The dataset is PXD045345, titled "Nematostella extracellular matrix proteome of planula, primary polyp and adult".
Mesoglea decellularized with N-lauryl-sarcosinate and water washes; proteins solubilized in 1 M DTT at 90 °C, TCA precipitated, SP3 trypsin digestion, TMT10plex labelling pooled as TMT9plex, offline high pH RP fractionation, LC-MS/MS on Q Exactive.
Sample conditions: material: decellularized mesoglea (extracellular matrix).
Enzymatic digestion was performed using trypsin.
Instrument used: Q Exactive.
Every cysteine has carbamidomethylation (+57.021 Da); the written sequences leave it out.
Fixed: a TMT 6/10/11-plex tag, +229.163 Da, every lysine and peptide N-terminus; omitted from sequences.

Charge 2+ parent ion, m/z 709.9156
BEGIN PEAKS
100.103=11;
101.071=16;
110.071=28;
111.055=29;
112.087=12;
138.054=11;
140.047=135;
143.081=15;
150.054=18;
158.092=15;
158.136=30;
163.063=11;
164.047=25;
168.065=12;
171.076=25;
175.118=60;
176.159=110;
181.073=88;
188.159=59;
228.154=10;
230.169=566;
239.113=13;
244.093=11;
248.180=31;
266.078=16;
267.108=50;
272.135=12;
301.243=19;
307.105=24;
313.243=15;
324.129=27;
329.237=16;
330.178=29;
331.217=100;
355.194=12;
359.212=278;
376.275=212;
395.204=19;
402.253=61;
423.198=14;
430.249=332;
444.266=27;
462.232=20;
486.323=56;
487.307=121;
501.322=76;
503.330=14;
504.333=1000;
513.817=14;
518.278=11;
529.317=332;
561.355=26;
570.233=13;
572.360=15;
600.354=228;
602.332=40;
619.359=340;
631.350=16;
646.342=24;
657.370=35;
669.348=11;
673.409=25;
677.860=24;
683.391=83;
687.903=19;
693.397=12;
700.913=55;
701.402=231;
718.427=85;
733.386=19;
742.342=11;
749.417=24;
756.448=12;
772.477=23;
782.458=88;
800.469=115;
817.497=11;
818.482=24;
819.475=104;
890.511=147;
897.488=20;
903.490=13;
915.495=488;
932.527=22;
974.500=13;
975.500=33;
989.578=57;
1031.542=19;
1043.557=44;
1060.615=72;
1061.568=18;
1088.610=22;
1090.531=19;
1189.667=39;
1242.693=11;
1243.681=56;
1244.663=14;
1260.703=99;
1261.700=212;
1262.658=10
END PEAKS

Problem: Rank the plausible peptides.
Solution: EAVATVN[+0.9840]QK 99%

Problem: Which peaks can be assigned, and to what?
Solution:
101.071	immonium Q
230.169	tag ion
244.093	int. N[+0.9840]Q
331.217	a1
359.212	b1
376.275	y1
402.253	a2
430.249	b2
486.323	y2-H2O
487.307	y2-NH3
501.322	a3
504.333	y2
529.317	b3
572.360	a4
600.354	b4
602.332	y3-NH3
619.359	y3
673.409	a5
683.391	b5-H2O
700.913	prec-H2O^2+
701.402	b5
718.427	y4
772.477	a6
782.458	b6-H2O
800.469	b6
819.475	y5
890.511	y6
897.488	b7-H2O
915.495	b7
989.578	y7
1043.557	b8
1060.615	y8

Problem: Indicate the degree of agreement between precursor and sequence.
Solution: The theoretical value, m/z 709.9164, yields a relative error of -1.1 ppm.

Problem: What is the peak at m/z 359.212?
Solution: m/z 359.212, ion b1, the first residue (E), charge 1+.

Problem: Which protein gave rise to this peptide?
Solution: Tropomyosin (NEMVEDRAFT_v1g109978, A7S9G3), residues 108 to 116.